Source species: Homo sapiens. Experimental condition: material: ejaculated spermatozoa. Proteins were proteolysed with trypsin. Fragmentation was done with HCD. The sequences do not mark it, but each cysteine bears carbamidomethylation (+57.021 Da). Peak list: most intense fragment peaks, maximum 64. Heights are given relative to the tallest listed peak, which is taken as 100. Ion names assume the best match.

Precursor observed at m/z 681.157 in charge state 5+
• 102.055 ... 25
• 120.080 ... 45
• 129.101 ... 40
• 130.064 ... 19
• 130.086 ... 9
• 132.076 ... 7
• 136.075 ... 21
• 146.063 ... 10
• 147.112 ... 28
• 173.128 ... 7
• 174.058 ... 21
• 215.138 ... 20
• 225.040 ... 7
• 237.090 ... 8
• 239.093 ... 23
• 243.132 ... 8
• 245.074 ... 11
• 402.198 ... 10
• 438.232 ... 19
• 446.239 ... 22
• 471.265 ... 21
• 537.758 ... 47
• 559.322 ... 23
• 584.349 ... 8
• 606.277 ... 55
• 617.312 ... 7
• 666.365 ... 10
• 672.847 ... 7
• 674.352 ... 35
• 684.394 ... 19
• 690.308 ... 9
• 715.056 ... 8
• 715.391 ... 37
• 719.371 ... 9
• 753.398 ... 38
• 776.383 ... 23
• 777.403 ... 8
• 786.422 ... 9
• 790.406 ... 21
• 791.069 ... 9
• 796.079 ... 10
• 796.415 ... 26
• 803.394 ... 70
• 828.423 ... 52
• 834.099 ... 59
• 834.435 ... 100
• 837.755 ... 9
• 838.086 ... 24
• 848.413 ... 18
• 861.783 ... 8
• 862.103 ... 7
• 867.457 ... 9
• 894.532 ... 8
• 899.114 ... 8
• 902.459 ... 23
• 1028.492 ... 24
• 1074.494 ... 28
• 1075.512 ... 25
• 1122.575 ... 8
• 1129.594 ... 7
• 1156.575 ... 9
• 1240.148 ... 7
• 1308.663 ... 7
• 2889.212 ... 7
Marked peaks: 102.055 imm(E); 120.080 imm(F); 129.101 y1-H2O; 130.086 y1-NH3; 136.075 imm(Y); 147.112 y1; 402.198 b7 2+; 438.232 y3; 446.239 b4; 559.322 b5; 674.352 b6; 715.056 y17 3+; 753.398 y18 3+; 796.079 y19 3+; 796.415 y19 3+ isotope; 803.394 b7; 834.099 y20 3+; 834.435 y20 3+ isotope; 902.459 b8; 1028.492 y8; 1129.594 y18 2+
Leading candidate: M(+15.99)KGLIDEVNQDFTNRINKLKNSLFEYQK
Confidence: 0.90
Formula: C150H241N41O47S; Share of listed intensity explained: 49%; Bonds covered: 11 of 27; Protein: Fibrinogen alpha chain (FGA, P02671); Species: Homo sapiens; Neutral mass: 3400.749 Da; Stretches of unproven order: M1-L4, F12-K20, N21-E25, Y26-Q27